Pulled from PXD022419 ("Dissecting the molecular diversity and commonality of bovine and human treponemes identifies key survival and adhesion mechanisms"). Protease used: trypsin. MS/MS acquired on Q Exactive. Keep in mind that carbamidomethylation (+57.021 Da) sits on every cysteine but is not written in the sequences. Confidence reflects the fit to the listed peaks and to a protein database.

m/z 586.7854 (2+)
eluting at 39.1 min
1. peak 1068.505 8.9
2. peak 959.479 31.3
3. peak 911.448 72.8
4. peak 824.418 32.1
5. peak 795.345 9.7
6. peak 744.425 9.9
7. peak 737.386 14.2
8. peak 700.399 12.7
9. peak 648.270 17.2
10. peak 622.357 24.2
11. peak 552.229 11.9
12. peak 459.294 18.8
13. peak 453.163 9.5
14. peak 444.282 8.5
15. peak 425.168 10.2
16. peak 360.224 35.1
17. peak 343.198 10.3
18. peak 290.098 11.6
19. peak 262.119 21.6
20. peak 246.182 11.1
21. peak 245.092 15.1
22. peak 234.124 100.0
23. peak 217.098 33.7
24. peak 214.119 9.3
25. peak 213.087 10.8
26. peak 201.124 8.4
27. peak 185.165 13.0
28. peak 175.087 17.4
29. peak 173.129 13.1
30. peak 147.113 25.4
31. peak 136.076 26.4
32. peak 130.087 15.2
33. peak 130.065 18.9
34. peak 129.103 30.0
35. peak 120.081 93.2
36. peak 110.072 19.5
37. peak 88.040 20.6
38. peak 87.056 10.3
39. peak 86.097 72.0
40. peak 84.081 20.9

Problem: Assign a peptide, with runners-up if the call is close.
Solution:
  NFSSDYVNVK (very high)

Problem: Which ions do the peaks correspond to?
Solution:
- 84.081: imm K-NH3
- 87.056: a1
- 88.040: imm D
- 120.081: imm F
- 129.103: y1-H2O
- 130.087: y1-NH3
- 136.076: imm Y
- 147.113: y1
- 214.119: int VN
- 234.124: a2
- 245.092: b2-NH3
- 246.182: y2
- 262.119: b2
- 290.098: int SSD
- 343.198: y3-NH3
- 360.224: y3
- 453.163: int SSDY
- 459.294: y4
- 622.357: y5
- 737.386: y6
- 824.418: y7
- 911.448: y8

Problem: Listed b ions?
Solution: b2.

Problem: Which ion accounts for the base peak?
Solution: m/z 234.124 is assigned as a2, that is, the first 2 residues (NF), charge 1+, minus CO.